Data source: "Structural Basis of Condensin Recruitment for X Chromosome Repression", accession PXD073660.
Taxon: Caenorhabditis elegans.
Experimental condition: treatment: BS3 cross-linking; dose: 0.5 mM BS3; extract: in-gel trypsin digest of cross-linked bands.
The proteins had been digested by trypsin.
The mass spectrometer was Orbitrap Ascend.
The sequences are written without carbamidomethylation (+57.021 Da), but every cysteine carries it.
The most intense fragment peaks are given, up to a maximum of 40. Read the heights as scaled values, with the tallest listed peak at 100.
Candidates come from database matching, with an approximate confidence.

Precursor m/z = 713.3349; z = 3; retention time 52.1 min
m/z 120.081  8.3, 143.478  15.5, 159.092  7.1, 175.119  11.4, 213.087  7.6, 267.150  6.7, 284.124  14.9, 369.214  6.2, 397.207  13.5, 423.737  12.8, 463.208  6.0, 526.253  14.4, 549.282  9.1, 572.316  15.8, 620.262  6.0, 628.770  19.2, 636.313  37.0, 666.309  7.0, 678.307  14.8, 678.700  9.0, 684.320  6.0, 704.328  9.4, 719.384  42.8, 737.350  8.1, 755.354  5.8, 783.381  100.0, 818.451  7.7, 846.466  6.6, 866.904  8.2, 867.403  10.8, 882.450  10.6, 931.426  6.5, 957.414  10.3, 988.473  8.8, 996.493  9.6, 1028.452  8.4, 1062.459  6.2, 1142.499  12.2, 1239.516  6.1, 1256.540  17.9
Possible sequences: {"PDAIEGTASDANNVFSNLM[+15.9949]R": 0.99}
Mods: oxidation on M19 | Monoisotopic mass: 2136.9746 Da | Intensity explained: 72% | Backbone bonds with an ion: 14 of 19 | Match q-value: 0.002 | Protein's organism: Caenorhabditis elegans | Neutral mass: 2136.983 Da
Fragment annotation: 175.119 [y1 +R], 549.282 [y4 +NLM[+15.9949]], 636.313 [y5 +S], 783.381 [y6 +F], 882.450 [y7 +V], 996.493 [y8 +N], 213.087 [b2 +PD], 284.124 [b3 +A], 397.207 [b4 +I], 526.253 [b5 +E], 684.320 [b7 +GT], 755.354 [b8 +A], 957.414 [b10 +SD], 1028.452 [b11 +A], 1142.499 [b12 +N], 1256.540 [b13 +N], 572.316 [y5-CH4SO], 719.384 [y6-CH4SO], 818.451 [y7-CH4SO], 666.309 [b7-H2O], 737.350 [b8-H2O], 1239.516 [b13-NH3], 369.214 [a4], 120.081 [F immonium]